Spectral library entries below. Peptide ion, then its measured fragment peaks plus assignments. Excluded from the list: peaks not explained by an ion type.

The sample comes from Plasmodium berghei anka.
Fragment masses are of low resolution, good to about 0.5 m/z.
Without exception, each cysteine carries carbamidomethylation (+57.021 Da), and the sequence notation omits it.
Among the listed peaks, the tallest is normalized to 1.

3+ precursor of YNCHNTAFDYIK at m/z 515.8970
120.1 (rel. 0.177) = imm(F)
129.1 (rel. 0.206) = y1-H2O
136.0 (rel. 1.000) = imm(Y)
147.1 (rel. 0.228) = y1
260.2 (rel. 0.108) = y2
278.1 (rel. 0.040) = b2
423.2 (rel. 0.109) = y3
424.1 (rel. 0.041) = y3 isotope
538.3 (rel. 0.125) = y4
539.2 (rel. 0.050) = y4 isotope
634.9 (rel. 0.086) = y10^2+ or b10-H2O^2+
685.3 (rel. 0.178) = y5
691.9 (rel. 0.087) = y11^2+
756.3 (rel. 0.072) = y6
757.3 (rel. 0.034) = y6 isotope
857.3 (rel. 0.047) = y7
971.4 (rel. 0.079) = y8
Posterior probability: 0.99

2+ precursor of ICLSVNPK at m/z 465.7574
129.2 (rel. 0.432) = y1-H2O
147.1 (rel. 0.111) = y1
226.1 (rel. 0.159) = y2-H2O
244.2 (rel. 0.590) = y2
246.1 (rel. 0.368) = a2
257.0 (rel. 0.187) = b2-NH3
274.1 (rel. 0.404) = b2
340.2 (rel. 0.032) = y3-H2O
341.1 (rel. 0.148) = y3-NH3
358.2 (rel. 0.323) = y3
369.2 (rel. 0.037) = b3-H2O
387.1 (rel. 0.032) = b3
400.4 (rel. 0.104) = y7-H2O^2+
409.3 (rel. 0.110) = y7^2+
440.2 (rel. 0.046) = y4-NH3
457.2 (rel. 0.155) = y4
458.2 (rel. 0.030) = y4 isotope
544.3 (rel. 0.590) = y5
545.2 (rel. 0.156) = y5 isotope
657.3 (rel. 1.000) = y6
658.3 (rel. 0.349) = y6 isotope
817.4 (rel. 0.704) = y7
818.4 (rel. 0.268) = y7 isotope
Posterior probability: 0.99